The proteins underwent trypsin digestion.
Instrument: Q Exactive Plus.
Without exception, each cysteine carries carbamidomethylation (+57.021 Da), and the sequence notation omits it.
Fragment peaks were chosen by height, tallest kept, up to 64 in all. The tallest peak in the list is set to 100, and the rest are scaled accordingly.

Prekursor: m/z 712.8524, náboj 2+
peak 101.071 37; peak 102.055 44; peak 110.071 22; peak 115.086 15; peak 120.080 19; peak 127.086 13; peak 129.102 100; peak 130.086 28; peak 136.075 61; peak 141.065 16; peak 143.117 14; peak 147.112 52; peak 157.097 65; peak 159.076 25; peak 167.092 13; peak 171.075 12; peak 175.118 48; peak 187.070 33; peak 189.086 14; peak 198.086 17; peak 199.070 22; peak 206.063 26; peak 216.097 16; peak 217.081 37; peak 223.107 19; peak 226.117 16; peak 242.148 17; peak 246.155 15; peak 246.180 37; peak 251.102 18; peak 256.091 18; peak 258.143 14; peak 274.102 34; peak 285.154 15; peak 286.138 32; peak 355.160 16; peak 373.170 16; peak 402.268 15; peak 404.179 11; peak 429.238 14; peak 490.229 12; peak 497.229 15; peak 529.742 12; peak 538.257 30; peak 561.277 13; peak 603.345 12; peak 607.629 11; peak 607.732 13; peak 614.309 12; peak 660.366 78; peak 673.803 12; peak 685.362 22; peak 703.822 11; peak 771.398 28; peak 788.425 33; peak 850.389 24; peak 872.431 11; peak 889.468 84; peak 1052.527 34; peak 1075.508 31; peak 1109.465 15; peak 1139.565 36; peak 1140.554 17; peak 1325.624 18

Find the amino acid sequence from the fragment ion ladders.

Precursor: m/z 712.8524; charge: 2+; neutral mass: 1423.690 Da.

y ions in order from the C-terminus, measured from water plus a proton (19.018):
y1 147.112: +128.094 = K
y2 246.180: +99.068 = V
y ion 402.268: +156.088 = possibly R, or G + V
y ion 603.345: +201.077 = possibly N + S
y ion 660.366: +57.021 = G
y ion 788.425: +128.059 = Q
y ion 889.468: +101.043 = T
y ion 1052.527: +163.059 = Y
y ion 1139.565: +87.038 = S
y ion 1325.624: +186.059 = possibly A + D, or E + G
How far from the last y ion to MH+? 99.07 = V

b fragments, read from the N-terminus, starting with one proton (1.007):
b ion 157.097: +156.090 = possibly R, or G + V
b ion 286.138: +129.041 = E
b ion 373.170: +87.032 = S

Across the two ladders, b 157.097 to the complement of y 1325.624: 57.02 = G

From these steps alone: VGESYTQG<gap 201.077><gap 156.088>VK.

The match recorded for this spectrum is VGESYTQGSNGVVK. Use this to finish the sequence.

- SN: calculated 201.075, observed 201.077
- GV: calculated 156.090, observed 156.088
The peptide's calculated mass is 1423.694 Da.

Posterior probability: 0.99
Identified fragments: 147.112 y_1; 246.180 y_2; 402.268 y_4; 603.345 y_6; 660.366 y_7; 788.425 y_8; 889.468 y_9; 1052.527 y_10; 1139.565 y_11; 1325.624 y_13; 157.097 b_2; 286.138 b_3; 373.170 b_4; 130.086 y_1-NH3; 771.398 y_8-NH3; 561.277 y_11-H2O++; 355.160 b_4-H2O; 129.102 a_2; 258.143 a_3; 159.076 internal GE-CO; 187.070 internal GE; 189.086 internal ES-CO; 199.070 internal ES-H2O; 217.081 internal ES; 223.107 internal SY-CO; 251.102 internal SY; 256.091 internal GES-H2O; 274.102 internal GES; 101.071 Q immonium; 102.055 E immonium; 136.075 Y immonium